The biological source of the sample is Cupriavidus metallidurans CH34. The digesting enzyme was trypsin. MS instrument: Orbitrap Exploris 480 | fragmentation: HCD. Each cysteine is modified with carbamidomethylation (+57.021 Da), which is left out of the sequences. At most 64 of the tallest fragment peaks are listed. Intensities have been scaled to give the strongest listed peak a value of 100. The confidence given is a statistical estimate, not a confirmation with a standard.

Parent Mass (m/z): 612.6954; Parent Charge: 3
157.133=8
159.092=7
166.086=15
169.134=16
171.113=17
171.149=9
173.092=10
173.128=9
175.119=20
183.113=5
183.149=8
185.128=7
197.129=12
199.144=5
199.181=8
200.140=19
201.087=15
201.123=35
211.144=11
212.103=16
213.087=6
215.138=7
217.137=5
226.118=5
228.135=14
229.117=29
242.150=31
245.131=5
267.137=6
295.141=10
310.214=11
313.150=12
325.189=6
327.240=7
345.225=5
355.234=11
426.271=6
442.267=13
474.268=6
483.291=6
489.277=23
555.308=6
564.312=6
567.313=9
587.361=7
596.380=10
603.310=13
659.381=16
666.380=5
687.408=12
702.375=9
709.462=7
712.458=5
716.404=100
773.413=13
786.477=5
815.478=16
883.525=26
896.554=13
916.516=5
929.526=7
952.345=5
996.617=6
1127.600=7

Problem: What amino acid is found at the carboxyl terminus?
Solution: Arginine, R.

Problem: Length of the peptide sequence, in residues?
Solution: Residues: 19.

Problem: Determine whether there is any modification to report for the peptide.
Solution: No reportable modification.

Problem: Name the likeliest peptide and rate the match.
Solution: {"IGALLAGLPNTVGGITVNR": 0.99}

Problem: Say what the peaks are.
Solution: y1 175.119; y4 489.277; y6 659.381; y7 716.404; y8 815.478; y9 916.516; y11 2+ 564.312; b2 171.113; b3 242.150; b4 355.234; b7 596.380; b8 709.462; y11-H2O 2+ 555.308; a4 327.240; GGI internal 228.135; PNT-H2O internal 295.141; PNT internal 313.150; LPN internal 325.189

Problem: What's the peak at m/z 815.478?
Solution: The annotation at m/z 815.478 is y8, which stands for the last 8 residues (VGGITVNR), charge 1+.

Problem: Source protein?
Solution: acetyl-CoA C-acyltransferase (fadA, Q1LRF3), residues 74 to 92.